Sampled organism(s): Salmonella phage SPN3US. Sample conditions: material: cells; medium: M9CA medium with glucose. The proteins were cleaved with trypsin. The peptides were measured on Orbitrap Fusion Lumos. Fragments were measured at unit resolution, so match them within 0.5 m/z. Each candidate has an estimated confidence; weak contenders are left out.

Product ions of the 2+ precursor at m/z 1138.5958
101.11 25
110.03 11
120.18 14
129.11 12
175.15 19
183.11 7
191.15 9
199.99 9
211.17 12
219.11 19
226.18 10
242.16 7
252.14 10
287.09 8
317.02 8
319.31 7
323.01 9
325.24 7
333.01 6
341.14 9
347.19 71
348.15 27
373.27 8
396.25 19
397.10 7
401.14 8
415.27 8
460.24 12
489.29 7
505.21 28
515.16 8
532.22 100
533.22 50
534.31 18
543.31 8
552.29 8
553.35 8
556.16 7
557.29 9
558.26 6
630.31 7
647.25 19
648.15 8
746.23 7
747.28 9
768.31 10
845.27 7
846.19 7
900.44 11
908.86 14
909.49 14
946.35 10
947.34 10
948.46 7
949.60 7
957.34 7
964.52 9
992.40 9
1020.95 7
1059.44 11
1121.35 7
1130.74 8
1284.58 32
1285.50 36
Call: FAQLPLANHPQITVVDGGNER (very high)
Modifications: none; Elemental formula: C100H158N30O31; Calculated mass: 2275.1709 Da; Error: +2.7 ppm; Intensity explained: 46%; Backbone bonds with an ion: 13 of 20; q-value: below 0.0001; Precursor neutral mass: 2275.177 Da; Stretches of unproven order: F1-A2, L6-A7, N8-H9, P10-Q11, G17-E20
Labelled peaks:
101.11 25 ?
110.03 11 imm H
120.18 14 ?
129.11 12 ?
175.15 19 y1
183.11 7 ?
191.15 9 a2
199.99 9 ?
211.17 12 ?
219.11 19 b2
226.18 10 ?
242.16 7 ?
252.14 10 ?
287.09 8 y2-NH3
317.02 8 ?
319.31 7 ?
323.01 9 ?
325.24 7 ?
333.01 6 ?
341.14 9 ?
347.19 71 b3
348.15 27 ?
373.27 8 ?
396.25 19 ?
397.10 7 ?
401.14 8 y3-NH3
415.27 8 ?
460.24 12 b4
489.29 7 ?
505.21 28 ?
515.16 8 y5-NH3
532.22 100 y5
533.22 50 ?
534.31 18 ?
543.31 8 ?
552.29 8 ?
553.35 8 ?
556.16 7 ?
557.29 9 b5
558.26 6 ?
630.31 7 y6-NH3
647.25 19 y6
648.15 8 y6+i
746.23 7 y7
747.28 9 ?
768.31 10 y14^2
845.27 7 y8
846.19 7 ?
900.44 11 ?
908.86 14 y17^2
909.49 14 ?
946.35 10 y9
947.34 10 ?
948.46 7 ?
949.60 7 ?
957.34 7 ?
964.52 9 a9
992.40 9 b9
1020.95 7 ?
1059.44 11 y10
1121.35 7 ?
1130.74 8 ?
1284.58 32 y12
1285.50 36 ?